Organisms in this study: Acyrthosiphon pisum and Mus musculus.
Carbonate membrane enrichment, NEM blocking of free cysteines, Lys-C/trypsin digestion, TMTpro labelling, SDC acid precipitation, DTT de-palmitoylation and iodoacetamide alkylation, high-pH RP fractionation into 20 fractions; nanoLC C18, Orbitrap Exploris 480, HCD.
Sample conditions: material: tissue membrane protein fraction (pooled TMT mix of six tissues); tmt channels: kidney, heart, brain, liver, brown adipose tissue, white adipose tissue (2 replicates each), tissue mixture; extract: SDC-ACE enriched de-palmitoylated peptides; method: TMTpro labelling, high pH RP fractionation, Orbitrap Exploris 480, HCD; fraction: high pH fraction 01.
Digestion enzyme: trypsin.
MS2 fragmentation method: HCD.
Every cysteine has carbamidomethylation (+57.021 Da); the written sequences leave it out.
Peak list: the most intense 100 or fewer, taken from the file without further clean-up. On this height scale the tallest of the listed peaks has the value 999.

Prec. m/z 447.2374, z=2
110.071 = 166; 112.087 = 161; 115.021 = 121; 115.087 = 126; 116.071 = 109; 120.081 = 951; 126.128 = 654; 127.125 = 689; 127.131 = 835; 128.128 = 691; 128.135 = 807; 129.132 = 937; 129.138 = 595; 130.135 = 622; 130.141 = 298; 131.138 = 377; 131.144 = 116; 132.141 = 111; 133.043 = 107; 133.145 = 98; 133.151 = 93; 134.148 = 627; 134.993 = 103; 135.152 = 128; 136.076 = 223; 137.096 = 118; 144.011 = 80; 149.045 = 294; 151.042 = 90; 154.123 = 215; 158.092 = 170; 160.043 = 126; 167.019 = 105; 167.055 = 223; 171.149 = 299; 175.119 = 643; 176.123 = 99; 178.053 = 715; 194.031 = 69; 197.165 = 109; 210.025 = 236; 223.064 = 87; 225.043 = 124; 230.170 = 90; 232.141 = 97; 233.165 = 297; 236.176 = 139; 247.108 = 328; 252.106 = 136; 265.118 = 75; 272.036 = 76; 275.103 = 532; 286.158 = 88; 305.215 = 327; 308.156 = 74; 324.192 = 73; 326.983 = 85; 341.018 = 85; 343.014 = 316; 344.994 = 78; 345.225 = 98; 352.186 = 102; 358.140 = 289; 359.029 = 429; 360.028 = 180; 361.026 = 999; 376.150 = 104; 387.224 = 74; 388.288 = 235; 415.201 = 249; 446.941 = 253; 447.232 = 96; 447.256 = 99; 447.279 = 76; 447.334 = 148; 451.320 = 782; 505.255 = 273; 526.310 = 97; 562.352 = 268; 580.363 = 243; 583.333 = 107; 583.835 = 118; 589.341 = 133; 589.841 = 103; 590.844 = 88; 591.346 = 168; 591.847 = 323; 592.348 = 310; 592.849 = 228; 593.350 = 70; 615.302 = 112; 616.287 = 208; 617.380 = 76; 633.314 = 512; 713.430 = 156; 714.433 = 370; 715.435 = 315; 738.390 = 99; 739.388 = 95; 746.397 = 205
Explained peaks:
- Imm-R-NH3, 112.09
- Imm-F, 120.08
- Imm-C(cam), 133.04
- y1-NH3, 158.09
- y1, 175.12
- y1 isotope, 176.12
- y2, 232.14
- a2, 233.17
- y3, 345.23
- y4, 505.26
- y5-NH3, 616.29
- y5, 633.31
- y6, 746.40
Matches:
1) FLQCLGR	near certain, 99%
Formula: C39H64N12O10S; Calculated monoisotopic mass: 892.4589 Da; Precursor error: +1.5 ppm; Cleavages seen: 6 of 6; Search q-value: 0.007; Neutral mass: 892.460 Da; Residues the ladder does not order: none